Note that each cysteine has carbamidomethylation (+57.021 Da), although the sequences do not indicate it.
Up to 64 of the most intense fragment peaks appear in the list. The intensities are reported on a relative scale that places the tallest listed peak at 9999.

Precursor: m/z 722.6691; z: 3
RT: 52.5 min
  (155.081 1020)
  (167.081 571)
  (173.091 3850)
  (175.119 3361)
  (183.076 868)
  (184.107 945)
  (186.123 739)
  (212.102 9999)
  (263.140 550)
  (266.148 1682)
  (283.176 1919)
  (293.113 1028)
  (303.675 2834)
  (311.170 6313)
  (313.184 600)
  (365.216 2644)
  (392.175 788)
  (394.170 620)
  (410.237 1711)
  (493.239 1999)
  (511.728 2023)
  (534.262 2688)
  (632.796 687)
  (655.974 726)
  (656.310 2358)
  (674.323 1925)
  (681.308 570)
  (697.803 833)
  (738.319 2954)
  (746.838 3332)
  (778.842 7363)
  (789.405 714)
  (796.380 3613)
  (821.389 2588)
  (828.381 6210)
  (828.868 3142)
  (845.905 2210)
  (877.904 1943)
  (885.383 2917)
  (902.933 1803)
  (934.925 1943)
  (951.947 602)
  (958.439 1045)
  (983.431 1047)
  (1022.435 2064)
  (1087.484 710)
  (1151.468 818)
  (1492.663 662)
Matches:
1. EAPNVVYELEHFGM(+15.99)PFDR | 0.99
Error: -1.5 ppm
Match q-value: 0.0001
Measured neutral mass: 2164.985 Da
Interpreted peaks:
  (155.081 1020) unknown
  (167.081 571) unknown
  (173.091 3850) a_2
  (175.119 3361) y_1
  (183.076 868) b_2-H2O
  (184.107 945) int(PN-CO)
  (186.123 739) unknown
  (212.102 9999) int(PN)
  (263.140 550) int(VY)
  (266.148 1682) unknown
  (283.176 1919) unknown
  (293.113 1028) int(YE)
  (303.675 2834) unknown
  (311.170 6313) int(PNV)
  (313.184 600) int(NVV)
  (365.216 2644) unknown
  (392.175 788) unknown
  (394.170 620) b_4-H2O
  (410.237 1711) int(PNVV)
  (493.239 1999) b_5-H2O
  (511.728 2023) y_8++
  (534.262 2688) y_4
  (632.796 687) y_10++
  (655.974 726) y_16+++
  (656.310 2358) unknown
  (674.323 1925) y_6-CH4SO
  (681.308 570) y_5
  (697.803 833) unknown
  (738.319 2954) y_6
  (746.838 3332) y_12-CH4SO++
  (778.842 7363) y_12++
  (789.405 714) unknown
  (796.380 3613) y_13-CH4SO++
  (821.389 2588) y_7-CH4SO
  (828.381 6210) y_13++
  (828.868 3142) unknown
  (845.905 2210) y_14-CH4SO++
  (877.904 1943) y_14++
  (885.383 2917) y_7
  (902.933 1803) y_15-CH4SO++
  (934.925 1943) y_15++
  (951.947 602) unknown
  (958.439 1045) unknown
  (983.431 1047) unknown
  (1022.435 2064) y_8
  (1087.484 710) y_9-CH4SO
  (1151.468 818) y_9
  (1492.663 662) unknown

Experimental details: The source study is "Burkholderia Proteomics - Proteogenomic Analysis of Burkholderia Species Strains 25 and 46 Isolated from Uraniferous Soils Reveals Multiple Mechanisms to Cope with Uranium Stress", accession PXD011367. The sample analysed here came from Burkholderia sp. H5.7(2011). Recorded for this sample: strain: SRS-46; genome: SAMN08567954; material: cells; treatment: uranyl nitrate; dose: 1000 µM uranium; time: 1 day; medium: 4 M medium with 0.04% yeast extract. Enzyme used for proteolysis: trypsin. Recorded on Q Exactive.